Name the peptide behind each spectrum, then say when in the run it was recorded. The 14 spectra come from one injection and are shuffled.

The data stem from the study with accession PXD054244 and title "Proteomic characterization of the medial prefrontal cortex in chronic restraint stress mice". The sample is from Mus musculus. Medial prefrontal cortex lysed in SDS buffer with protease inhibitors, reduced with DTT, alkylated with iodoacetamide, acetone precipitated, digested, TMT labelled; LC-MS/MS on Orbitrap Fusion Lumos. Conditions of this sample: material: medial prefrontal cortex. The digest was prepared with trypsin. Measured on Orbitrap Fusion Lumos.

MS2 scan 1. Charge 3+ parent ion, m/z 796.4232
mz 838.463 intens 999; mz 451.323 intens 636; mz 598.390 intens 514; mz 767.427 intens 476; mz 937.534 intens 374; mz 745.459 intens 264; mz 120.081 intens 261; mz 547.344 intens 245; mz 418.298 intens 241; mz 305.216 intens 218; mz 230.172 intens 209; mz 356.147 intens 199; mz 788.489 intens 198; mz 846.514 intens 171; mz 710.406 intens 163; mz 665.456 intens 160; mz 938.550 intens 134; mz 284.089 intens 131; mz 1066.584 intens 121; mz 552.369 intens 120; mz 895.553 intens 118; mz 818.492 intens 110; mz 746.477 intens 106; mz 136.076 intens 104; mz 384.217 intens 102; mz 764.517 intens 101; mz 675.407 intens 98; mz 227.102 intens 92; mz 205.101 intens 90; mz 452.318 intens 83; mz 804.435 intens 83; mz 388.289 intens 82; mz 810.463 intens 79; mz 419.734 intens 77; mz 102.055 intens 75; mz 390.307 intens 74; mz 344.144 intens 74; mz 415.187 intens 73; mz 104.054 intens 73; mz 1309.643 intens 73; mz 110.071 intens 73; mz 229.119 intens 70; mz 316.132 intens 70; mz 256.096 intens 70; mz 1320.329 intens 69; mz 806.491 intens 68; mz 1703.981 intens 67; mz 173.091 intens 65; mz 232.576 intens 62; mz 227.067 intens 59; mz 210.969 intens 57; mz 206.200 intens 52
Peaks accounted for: b5+ (838.46), y1+ (451.32), y2+ (598.39), b4+ (767.43), b6+ (937.53), y3+ (745.46), F immonium (120.08), b2+ (547.34), b1+ (418.30), whole tag (305.22), y4+ (846.51), b3+ (710.41), b7+ (1066.58), Y immonium (136.08), E immonium (102.06), a1+ (390.31), internal VED (344.14), internal AVED (415.19), M immonium (104.05), internal VE (229.12), internal AT (173.09)
Interpretation: [TMTpro]-IEYGAVEDGATMTFFK[TMTpro] (confidence 99%)
Elution time: 53.0 minutes

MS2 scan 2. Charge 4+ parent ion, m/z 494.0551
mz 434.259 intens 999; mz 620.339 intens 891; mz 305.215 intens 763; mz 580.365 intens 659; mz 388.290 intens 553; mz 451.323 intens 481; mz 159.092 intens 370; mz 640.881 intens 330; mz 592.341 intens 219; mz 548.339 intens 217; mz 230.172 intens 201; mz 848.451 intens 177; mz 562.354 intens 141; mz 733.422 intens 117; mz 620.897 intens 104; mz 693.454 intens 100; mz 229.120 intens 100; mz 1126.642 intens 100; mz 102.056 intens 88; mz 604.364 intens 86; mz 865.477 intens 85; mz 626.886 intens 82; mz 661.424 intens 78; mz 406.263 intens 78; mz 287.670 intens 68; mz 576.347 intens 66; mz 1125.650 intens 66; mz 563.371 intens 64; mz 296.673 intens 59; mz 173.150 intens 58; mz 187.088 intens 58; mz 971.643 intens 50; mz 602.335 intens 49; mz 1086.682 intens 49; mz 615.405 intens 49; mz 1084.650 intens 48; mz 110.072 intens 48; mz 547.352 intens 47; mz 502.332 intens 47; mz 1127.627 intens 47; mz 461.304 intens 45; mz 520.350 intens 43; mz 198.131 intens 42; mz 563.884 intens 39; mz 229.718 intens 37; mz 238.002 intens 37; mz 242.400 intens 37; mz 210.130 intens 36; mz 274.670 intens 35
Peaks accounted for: b1+ (434.26), b2+ (620.34), whole tag (305.22), y2+ (580.37), y1+ (451.32), W immonium (159.09), b5++ (640.88), a2+ (592.34), internal DK[TMTpro] (548.34), b4+ (848.45), y2-H2O+ (562.35), b3+ (733.42), y5++ (620.90), y3+ (693.45), internal LD (229.12), E immonium (102.06), internal LDK[TMTpro] (661.42), a1+ (406.26)
Interpretation: [TMTpro]-EWLDK[TMTpro]IEK[TMTpro] (confidence 99%)
Elution time: 43.0 minutes

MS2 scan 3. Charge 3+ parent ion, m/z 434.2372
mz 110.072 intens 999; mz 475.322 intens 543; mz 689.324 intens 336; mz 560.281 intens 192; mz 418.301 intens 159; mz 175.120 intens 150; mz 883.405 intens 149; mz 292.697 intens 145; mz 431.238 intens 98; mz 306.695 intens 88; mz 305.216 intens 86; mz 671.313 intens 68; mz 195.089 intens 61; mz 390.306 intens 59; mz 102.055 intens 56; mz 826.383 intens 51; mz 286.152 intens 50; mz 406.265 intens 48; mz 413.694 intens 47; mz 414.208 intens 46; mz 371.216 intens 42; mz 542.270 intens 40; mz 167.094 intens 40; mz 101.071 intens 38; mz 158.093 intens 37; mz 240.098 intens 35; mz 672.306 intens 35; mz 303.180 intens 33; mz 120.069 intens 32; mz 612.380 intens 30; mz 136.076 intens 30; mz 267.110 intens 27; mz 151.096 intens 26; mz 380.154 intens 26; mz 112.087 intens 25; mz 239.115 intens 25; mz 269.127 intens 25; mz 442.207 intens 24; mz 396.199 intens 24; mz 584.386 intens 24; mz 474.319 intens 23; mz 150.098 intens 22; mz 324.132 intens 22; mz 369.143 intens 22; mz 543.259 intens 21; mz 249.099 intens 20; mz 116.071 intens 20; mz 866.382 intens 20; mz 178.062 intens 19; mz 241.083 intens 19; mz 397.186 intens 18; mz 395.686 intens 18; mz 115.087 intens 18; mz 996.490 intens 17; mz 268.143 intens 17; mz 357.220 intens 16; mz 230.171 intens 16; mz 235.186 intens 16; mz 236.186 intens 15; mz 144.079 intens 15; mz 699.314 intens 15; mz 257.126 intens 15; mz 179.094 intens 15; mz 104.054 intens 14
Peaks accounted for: H immonium (110.07), b2+ (475.32), y5+ (689.32), y4+ (560.28), b1+ (418.30), y1+ (175.12), y7+ (883.41), y3+ (431.24), b3++ (306.70), whole tag (305.22), y5-H2O+ (671.31), internal GH (195.09), a1+ (390.31), E immonium (102.06), y6+ (826.38), y2-NH3+ (286.15), y6++ (413.69), y3-NH3+ (414.21), b4++ (371.22), y4-H2O+ (542.27), internal GH-CO (167.09), Q immonium (101.07), y1-NH3+ (158.09), y2+ (303.18), b3+ (612.38), internal HE (267.11), R-NH3 immonium (112.09), internal HE-CO (239.12), y7++ (442.21), a3+ (584.39), internal GHE (324.13), y4-NH3+ (543.26), internal HE-H2O (249.10), y7-NH3+ (866.38), internal QQ (257.13)
Interpretation: [TMTpro]-LGHEEQQR (confidence 99%)
Elution time: 18.8 minutes

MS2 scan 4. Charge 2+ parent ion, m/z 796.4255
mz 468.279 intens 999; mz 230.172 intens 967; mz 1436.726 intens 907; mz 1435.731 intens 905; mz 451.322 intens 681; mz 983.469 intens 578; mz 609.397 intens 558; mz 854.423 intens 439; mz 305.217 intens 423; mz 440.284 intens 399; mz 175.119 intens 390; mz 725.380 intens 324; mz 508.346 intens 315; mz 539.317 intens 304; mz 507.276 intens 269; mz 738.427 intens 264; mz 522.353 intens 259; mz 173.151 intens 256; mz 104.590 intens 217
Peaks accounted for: b1+ (468.28), y1+ (451.32), b6+ (983.47), y3+ (609.40), b5+ (854.42), whole tag (305.22), a1+ (440.28), b4+ (725.38), b2+ (539.32), y4+ (738.43), y2+ (522.35)
Interpretation: [TMTpro]-YAGEEESAK[TMTpro] (confidence 90%)
Elution time: 24.3 minutes

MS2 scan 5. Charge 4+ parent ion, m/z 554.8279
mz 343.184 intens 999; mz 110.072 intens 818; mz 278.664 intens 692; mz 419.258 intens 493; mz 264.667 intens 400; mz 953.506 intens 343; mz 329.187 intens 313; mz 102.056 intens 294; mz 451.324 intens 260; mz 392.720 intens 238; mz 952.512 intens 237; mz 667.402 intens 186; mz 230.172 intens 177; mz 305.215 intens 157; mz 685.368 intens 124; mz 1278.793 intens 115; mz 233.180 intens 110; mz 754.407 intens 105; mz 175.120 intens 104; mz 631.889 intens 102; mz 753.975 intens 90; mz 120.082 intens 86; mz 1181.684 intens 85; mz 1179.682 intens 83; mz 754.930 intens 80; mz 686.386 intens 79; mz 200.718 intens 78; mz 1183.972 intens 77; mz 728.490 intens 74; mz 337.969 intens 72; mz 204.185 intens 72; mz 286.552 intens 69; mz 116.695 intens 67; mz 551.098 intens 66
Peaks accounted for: b3++ (343.18), H immonium (110.07), b2++ (278.66), b1+ (419.26), E immonium (102.06), y1+ (451.32), b4++ (392.72), y6++ (667.40), whole tag (305.22), b3+ (685.37), y5++ (631.89)
Interpretation: [TMTpro]-NHEVVASEYK[TMTpro]K[TMTpro] (confidence 99%)
Elution time: 23.4 minutes

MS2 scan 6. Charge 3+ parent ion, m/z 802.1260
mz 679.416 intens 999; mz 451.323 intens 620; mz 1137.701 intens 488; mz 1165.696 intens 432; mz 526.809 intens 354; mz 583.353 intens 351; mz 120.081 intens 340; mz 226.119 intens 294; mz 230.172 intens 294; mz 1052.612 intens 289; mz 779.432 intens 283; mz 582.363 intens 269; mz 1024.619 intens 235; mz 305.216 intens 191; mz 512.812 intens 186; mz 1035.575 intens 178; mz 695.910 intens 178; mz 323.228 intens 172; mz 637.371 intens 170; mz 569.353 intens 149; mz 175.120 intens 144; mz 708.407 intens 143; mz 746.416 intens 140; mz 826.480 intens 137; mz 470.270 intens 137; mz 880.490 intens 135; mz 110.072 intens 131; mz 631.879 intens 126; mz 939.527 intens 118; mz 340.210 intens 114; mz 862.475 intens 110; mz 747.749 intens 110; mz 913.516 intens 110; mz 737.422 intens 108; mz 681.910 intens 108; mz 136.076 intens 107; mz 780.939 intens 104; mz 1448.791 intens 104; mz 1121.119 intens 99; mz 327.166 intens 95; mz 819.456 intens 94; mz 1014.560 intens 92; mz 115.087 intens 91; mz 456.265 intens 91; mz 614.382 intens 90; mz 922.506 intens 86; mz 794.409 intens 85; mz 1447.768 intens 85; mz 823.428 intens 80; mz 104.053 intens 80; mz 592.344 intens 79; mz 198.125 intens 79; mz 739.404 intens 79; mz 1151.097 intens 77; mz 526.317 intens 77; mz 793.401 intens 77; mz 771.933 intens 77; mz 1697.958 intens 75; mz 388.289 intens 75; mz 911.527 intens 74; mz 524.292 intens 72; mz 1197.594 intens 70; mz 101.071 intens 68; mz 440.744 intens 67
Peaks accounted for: y3+ (679.42), y1+ (451.32), a7+ (1137.70), b7+ (1165.70), b6++ (526.81), b7++ (583.35), F immonium (120.08), internal PQ (226.12), b6+ (1052.61), y2+ (582.36), a6+ (1024.62), whole tag (305.22), b6-NH3+ (1035.58), b9++ (695.91), y4+ (826.48), b5++ (470.27), b8++ (631.88), b5+ (939.53), y3++ (340.21), y5+ (913.52), b10-H2O++ (737.42), Y immonium (136.08), b11-H2O++ (780.94), internal PQT (327.17), y6+ (1014.56), b5-NH3+ (922.51), b4-NH3+ (823.43), M immonium (104.05), internal PQ-CO (198.13), b3+ (739.40), a5+ (911.53), Q immonium (101.07)
Interpretation: [TMTpro]-YRDTVLLPQTSFPMK[TMTpro] (confidence 99%)
Elution time: 43.7 minutes

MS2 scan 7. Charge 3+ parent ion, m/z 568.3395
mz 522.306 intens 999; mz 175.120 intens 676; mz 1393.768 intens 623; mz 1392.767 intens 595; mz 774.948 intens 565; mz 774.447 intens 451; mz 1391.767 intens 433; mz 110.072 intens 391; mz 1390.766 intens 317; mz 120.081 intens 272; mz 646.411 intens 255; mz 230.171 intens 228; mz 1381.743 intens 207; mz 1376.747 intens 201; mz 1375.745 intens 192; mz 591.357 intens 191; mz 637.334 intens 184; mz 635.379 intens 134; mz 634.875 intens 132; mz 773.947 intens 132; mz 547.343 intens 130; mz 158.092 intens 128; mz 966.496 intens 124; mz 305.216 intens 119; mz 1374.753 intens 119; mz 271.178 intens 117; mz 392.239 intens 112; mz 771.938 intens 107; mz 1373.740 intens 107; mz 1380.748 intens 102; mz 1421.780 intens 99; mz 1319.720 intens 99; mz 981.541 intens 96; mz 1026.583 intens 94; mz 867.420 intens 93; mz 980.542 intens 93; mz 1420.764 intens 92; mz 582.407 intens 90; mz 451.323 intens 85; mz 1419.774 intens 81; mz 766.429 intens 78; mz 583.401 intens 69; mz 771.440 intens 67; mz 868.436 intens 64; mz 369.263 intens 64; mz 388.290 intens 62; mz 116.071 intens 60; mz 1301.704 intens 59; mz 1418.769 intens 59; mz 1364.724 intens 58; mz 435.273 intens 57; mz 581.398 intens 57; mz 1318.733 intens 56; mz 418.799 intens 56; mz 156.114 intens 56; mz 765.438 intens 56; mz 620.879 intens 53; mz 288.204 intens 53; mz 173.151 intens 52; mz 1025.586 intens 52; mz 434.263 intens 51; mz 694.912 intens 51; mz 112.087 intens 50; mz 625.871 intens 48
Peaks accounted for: y4+ (522.31), y1+ (175.12), F immonium (120.08), b5++ (591.36), y5+ (637.33), b6++ M+1 (635.38), b6++ (634.88), y1-NH3+ (158.09), y8+ (966.50), whole tag (305.22), y2-NH3+ (271.18), y7+ (867.42), b1++ (369.26), y3+ (435.27), b2++ (418.80), y2+ (288.20), R-NH3 immonium (112.09), b6-H2O++ (625.87)
Interpretation: [TMTpro]-K[TMTpro]VTEDSFIR (confidence 99%)
Elution time: 31.1 minutes

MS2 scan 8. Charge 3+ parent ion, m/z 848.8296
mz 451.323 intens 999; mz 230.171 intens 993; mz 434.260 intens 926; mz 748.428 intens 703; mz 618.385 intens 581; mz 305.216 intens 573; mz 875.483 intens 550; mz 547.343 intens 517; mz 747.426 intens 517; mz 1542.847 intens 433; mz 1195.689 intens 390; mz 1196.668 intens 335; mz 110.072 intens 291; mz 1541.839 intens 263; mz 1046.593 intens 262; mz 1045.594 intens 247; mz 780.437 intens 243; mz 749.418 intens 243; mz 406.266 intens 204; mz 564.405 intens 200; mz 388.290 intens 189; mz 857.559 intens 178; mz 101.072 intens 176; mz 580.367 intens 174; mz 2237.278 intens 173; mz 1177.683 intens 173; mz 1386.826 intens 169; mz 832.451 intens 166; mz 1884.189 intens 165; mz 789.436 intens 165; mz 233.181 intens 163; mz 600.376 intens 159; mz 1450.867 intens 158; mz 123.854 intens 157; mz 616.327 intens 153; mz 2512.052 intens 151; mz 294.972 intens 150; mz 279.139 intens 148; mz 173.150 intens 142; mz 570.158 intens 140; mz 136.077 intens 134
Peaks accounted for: y1+ (451.32), b1+ (434.26), b3+ (618.39), whole tag (305.22), b5+ (875.48), b2+ (547.34), b4+ (747.43), b7+ M+1 (1046.59), b7+ (1045.59), a1+ (406.27), Q immonium (101.07), y2+ (580.37), y7+ (1386.83), b3-H2O+ (600.38)
Interpretation: [TMTpro]-ELAEQLGLSTGEK[TMTpro]EK[TMTpro] (confidence 99%)
Elution time: 39.6 minutes

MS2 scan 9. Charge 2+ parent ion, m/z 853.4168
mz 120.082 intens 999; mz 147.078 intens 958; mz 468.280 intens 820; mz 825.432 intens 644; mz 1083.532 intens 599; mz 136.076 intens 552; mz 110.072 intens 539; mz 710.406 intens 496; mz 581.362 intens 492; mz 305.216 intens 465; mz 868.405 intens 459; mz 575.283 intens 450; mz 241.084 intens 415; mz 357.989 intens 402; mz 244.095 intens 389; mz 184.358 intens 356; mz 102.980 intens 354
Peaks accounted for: F immonium (120.08), y1+ (147.08), b1+ (468.28), b4+ (825.43), b7+ (1083.53), Y immonium (136.08), b3+ (710.41), b2+ (581.36), whole tag (305.22)
Interpretation: [TMTpro]-YLEDNSGLFSEQ (confidence 99%)
Elution time: 50.2 minutes

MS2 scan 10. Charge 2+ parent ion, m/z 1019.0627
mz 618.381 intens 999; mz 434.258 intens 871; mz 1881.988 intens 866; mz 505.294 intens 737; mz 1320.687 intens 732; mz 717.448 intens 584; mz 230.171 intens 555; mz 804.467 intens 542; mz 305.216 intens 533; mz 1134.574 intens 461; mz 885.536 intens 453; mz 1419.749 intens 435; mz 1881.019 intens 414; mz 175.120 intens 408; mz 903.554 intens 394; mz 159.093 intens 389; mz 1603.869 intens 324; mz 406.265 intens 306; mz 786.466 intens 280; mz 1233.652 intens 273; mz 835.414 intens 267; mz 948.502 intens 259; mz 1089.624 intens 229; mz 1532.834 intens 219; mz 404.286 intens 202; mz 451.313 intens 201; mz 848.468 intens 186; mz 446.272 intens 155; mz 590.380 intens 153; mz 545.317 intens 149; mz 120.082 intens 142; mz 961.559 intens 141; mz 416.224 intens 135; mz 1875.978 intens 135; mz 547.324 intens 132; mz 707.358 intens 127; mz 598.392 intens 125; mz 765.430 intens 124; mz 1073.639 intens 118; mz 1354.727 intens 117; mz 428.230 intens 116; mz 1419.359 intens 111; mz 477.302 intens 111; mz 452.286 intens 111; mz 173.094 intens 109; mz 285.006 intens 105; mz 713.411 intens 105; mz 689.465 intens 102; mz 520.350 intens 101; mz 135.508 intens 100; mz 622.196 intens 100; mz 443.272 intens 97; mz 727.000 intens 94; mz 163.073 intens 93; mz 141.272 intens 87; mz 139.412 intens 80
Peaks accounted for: b3+ (618.38), b1+ (434.26), b2+ (505.29), y11+ (1320.69), b4+ (717.45), b5+ (804.47), whole tag (305.22), y9+ (1134.57), b6-H2O+ (885.54), y12+ (1419.75), y1+ (175.12), b6+ (903.55), W immonium (159.09), y14+ (1603.87), a1+ (406.27), b5-H2O+ (786.47), y10+ (1233.65), y7+ (835.41), y8+ (948.50), b7+ (1089.62), y13+ (1532.83), y4+ (446.27), a3+ (590.38), y5+ (547.32), y6+ (707.36), internal WLQ (428.23), a2+ (477.30), internal TA (173.09)
Interpretation: [TMTpro]-EALVSVWLQC[Carbamidomethyl]TAISR (confidence 99%)
Elution time: 57.4 minutes

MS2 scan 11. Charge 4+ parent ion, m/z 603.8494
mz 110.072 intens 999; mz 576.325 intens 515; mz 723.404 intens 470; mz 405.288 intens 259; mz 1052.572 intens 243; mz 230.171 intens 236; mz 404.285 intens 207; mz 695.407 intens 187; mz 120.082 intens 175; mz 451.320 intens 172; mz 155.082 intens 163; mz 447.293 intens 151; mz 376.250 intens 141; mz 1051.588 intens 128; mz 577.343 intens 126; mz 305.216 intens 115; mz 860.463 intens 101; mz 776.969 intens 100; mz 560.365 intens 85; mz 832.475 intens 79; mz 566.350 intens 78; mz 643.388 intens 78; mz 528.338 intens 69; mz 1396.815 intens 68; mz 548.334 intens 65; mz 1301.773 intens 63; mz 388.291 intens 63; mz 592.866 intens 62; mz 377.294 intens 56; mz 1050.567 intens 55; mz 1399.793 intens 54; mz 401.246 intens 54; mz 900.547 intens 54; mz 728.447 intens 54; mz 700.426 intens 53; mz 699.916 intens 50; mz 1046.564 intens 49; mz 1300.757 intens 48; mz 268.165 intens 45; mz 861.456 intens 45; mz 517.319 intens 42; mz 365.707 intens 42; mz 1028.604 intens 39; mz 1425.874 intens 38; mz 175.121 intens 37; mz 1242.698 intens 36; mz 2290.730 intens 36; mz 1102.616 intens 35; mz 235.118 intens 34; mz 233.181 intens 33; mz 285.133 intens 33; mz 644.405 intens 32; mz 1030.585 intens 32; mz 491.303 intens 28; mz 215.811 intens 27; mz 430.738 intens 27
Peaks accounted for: H immonium (110.07), b3+ (576.33), b4+ (723.40), a4+ (695.41), F immonium (120.08), y1+ (451.32), internal PG (155.08), b2+ (447.29), b1+ (376.25), whole tag (305.22), b5+ (860.46), y9++ (776.97), y2+ (566.35), y6++ (643.39), y4++ (528.34), a3+ (548.33), y5++ (592.87), y8++ (728.45), y7++ (699.92), internal PGL (268.17), internal HP (235.12), b5++ (430.74)
Interpretation: [TMTpro]-AAEFHPGLTEGK[TMTpro]DK[TMTpro] (confidence 99%)
Elution time: 28.4 minutes

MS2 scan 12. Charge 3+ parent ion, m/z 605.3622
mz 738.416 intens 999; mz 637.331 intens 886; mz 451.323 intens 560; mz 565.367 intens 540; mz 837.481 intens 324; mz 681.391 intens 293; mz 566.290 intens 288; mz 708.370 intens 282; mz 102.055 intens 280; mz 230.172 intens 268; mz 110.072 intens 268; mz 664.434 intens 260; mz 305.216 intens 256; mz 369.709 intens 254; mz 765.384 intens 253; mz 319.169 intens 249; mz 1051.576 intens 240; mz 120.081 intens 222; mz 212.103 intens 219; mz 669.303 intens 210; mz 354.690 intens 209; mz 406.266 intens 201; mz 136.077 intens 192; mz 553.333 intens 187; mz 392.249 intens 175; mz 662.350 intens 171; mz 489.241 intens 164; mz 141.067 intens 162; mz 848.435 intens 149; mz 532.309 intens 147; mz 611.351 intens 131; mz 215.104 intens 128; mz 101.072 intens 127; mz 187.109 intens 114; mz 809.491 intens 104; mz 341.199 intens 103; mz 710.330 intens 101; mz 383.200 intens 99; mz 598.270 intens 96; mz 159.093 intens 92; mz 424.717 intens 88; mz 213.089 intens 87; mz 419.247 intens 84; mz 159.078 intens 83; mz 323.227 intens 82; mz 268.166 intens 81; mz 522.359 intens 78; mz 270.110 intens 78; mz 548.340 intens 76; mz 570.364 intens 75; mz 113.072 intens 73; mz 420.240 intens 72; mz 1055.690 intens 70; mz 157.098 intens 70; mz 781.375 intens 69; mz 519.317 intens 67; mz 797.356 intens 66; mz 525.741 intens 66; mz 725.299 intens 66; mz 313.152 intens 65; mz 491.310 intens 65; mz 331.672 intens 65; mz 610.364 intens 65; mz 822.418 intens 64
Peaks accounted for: b4+ (738.42), y1+ (451.32), y2+ (565.37), b5+ (837.48), b3+ (681.39), y3+ (664.43), whole tag (305.22), b7+ (1051.58), F immonium (120.08), b1+ (406.27), b2+ (553.33), Q immonium (101.07), a5+ (809.49), y2-NH3+ (548.34)
Interpretation: [TMTpro]-TFQGVVDVVNK[TMTpro] (confidence 99%)
Elution time: 43.4 minutes

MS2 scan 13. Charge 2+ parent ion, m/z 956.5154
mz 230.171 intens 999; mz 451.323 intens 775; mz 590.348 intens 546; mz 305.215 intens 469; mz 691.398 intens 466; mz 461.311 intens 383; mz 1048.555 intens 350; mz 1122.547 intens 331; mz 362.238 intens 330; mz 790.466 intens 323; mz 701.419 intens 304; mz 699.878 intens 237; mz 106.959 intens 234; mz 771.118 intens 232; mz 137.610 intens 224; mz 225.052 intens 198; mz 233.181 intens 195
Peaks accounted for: y1+ (451.32), b3+ (590.35), whole tag (305.22), b4+ (691.40), b2+ (461.31), b7+ (1048.56), b1+ (362.24), b5+ (790.47), y3+ (701.42)
Interpretation: [TMTpro]-GVETVEEYSYK[TMTpro] (confidence 99%)
Elution time: 37.2 minutes

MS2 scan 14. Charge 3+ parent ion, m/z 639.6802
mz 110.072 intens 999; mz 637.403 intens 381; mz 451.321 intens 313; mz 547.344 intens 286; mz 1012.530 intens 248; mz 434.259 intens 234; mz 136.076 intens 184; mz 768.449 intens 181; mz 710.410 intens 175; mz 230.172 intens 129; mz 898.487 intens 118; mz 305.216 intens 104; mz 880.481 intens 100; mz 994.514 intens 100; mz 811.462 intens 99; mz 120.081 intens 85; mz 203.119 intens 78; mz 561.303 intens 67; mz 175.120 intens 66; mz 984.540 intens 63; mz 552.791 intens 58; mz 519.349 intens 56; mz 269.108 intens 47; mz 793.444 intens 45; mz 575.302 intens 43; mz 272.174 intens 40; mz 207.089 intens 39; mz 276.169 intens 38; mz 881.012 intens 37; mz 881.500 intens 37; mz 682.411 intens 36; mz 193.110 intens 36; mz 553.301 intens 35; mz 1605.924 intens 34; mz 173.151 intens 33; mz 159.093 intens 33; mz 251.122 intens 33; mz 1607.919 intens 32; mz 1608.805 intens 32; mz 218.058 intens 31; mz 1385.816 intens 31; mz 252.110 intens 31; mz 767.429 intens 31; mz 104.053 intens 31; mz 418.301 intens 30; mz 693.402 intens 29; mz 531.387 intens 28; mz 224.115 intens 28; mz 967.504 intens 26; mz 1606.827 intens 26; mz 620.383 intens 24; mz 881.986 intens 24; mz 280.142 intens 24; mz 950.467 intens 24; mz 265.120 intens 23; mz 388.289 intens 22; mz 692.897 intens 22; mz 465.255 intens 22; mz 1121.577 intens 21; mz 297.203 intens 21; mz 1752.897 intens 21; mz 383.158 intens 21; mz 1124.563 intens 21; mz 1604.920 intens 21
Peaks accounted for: H immonium (110.07), y2+ (637.40), y1+ (451.32), b2+ (547.34), b6+ (1012.53), b1+ (434.26), Y immonium (136.08), y3+ (768.45), b3+ (710.41), b5+ (898.49), whole tag (305.22), b5-H2O+ (880.48), b6-H2O+ (994.51), b4+ (811.46), a6+ (984.54), a2+ (519.35), internal HM (269.11), b4-H2O+ (793.44), b7++ (575.30), a3+ (682.41), W immonium (159.09), internal NH (252.11), M immonium (104.05), internal NH-CO (224.12), y2-NH3+ (620.38), internal YT (265.12)
Interpretation: [TMTpro]-EIYTSNHMWK[TMTpro] (confidence 99%)
Elution time: 34.6 minutes